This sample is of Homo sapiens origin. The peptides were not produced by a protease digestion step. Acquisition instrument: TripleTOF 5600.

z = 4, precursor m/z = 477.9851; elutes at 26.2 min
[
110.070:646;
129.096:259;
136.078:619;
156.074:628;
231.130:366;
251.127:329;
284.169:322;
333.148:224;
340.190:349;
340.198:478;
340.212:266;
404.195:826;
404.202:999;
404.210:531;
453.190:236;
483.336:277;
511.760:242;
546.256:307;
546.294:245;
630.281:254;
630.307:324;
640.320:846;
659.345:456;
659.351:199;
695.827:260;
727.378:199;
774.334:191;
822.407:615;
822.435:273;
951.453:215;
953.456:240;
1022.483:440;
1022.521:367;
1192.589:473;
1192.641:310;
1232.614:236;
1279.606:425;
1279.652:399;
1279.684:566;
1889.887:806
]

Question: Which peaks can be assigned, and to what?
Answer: 110.070 -> imm(H), 136.078 -> imm(Y), 156.074 -> y1, 251.127 -> b5^2+, 284.169 -> y2, 333.148 -> b3, 340.198 -> b4-CH4SO, 404.195 -> b4, 511.760 -> y8^2+, 546.256 -> y4, 630.281 -> b6, 640.320 -> y11^2+, 659.351 -> y5, 695.827 -> y12-H2O^2+, 774.334 -> b8, 822.407 -> y6, 951.453 -> y7, 1022.483 -> y8, 1192.589 -> y10, 1279.652 -> y11

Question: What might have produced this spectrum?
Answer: KM[Oxidation]GAPESGLAEYLFDKH (confidence 0.99)